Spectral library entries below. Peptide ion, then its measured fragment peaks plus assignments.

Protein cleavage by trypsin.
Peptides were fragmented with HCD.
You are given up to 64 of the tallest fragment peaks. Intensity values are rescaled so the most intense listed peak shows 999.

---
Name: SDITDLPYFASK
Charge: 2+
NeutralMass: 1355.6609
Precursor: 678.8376
mz: [120.081,122.081,126.946,129.102,136.076,147.113,157.061,157.134,173.092,173.128,175.071,175.119,185.128,185.166,187.144,197.129,199.180,201.088,201.123,203.066,215.139,216.136,217.082,228.134,229.118,234.145,244.165,261.092,261.124,286.139,305.183,312.154,316.150,329.183,330.165,366.192,399.188,408.191,417.195,452.252,479.227,514.217,519.284,521.213,532.226,606.672,627.296,634.313,688.843,689.338,694.350,712.366,731.374,765.394,788.399,809.382,825.450,875.439,915.473,940.481,941.457,1041.523,1142.608,1154.589]
intensity: [335,192,53,705,374,223,89,118,87,50,98,146,80,88,223,118,98,53,240,202,236,53,101,76,95,147,270,61,155,52,158,54,200,49,142,81,49,147,125,206,102,99,129,88,101,116,52,101,51,91,51,999,51,49,50,76,367,50,101,437,147,657,49,103]
assignment: ["immonium F",null,null,"y1-H2O","immonium Y","y1",null,null,null,null,"a2",null,null,null,"internal-IT-CO","internal-IT-H2O",null,null,"internal-DI-CO","b2","internal-IT","y2-H2O","internal-TD",null,"internal-DI","y2",null,null,"internal-PY",null,"y3","internal-DIT-H2O","b3",null,"internal-DIT",null,"b4-H2O","internal-PYF","b4","y4","internal-PYFA","b5-H2O",null,null,"b5",null,"b6-H2O",null,null,null,"y6-H2O","y6",null,null,null,null,"y7",null,null,"y8",null,"y9",null,null]
Estimated confidence: firm